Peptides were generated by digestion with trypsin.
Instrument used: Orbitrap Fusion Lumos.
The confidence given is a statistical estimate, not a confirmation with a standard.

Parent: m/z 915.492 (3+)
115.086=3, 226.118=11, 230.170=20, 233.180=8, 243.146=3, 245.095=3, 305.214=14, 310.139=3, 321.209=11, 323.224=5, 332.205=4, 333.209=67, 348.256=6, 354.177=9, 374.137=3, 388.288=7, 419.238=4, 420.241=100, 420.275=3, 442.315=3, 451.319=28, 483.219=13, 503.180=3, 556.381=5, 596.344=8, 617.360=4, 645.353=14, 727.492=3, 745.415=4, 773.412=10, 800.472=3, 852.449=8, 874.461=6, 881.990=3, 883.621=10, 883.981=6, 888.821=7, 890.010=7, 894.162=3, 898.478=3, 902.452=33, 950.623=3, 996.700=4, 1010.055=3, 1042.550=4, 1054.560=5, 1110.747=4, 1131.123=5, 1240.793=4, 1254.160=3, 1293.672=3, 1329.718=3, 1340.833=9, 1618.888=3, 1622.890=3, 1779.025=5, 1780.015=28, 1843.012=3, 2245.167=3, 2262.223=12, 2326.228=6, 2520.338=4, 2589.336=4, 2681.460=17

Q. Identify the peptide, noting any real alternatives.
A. (tmtpro)-DPQQEPM(ox)EETENLK(tmtpro)K(tmtpro) (confident, 99%)

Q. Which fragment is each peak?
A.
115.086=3 [n/a], 226.118=11 [n/a], 230.170=20 [n/a], 233.180=8 [n/a], 243.146=3 [n/a], 245.095=3 [n/a], 305.214=14 [cleaved tag], 310.139=3 [n/a], 321.209=11 [n/a], 323.224=5 [n/a], 332.205=4 [n/a], 333.209=67 [n/a], 348.256=6 [n/a], 354.177=9 [internal-PQQ], 374.137=3 [internal-EPM(ox)], 388.288=7 [n/a], 419.238=4 [n/a], 420.241=100 [b1], 420.275=3 [n/a], 442.315=3 [y2 2+], 451.319=28 [y1], 483.219=13 [internal-PQQE], 503.180=3 [internal-EPM(ox)E], 556.381=5 [n/a], 596.344=8 [n/a], 617.360=4 [a3], 645.353=14 [b3], 727.492=3 [n/a], 745.415=4 [a4], 773.412=10 [b4], 800.472=3 [n/a], 852.449=8 [n/a], 874.461=6 [a5], 881.990=3 [n/a], 883.621=10 [y2], 883.981=6 [n/a], 888.821=7 [n/a], 890.010=7 [n/a], 894.162=3 [precursor-CH4SO 3+], 898.478=3 [n/a], 902.452=33 [b5], 950.623=3 [n/a], 996.700=4 [y3], 1010.055=3 [n/a], 1042.550=4 [n/a], 1054.560=5 [n/a], 1110.747=4 [y4], 1131.123=5 [n/a], 1240.793=4 [n/a], 1254.160=3 [n/a], 1293.672=3 [n/a], 1329.718=3 [n/a], 1340.833=9 [y6], 1618.888=3 [n/a], 1622.890=3 [n/a], 1779.025=5 [n/a], 1780.015=28 [n/a], 1843.012=3 [y10], 2245.167=3 [n/a], 2262.223=12 [n/a], 2326.228=6 [n/a], 2520.338=4 [n/a], 2589.336=4 [n/a], 2681.460=17 [n/a]

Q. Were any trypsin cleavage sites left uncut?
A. Missed after K14; count 1.

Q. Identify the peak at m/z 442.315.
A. The ion at m/z 442.315 is y2 2+, corresponding to the last 2 residues (KK), charge 2+.

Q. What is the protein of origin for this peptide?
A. Pericentriolar material 1 protein (Pcm1, Q9R0L6), residues 264 to 278.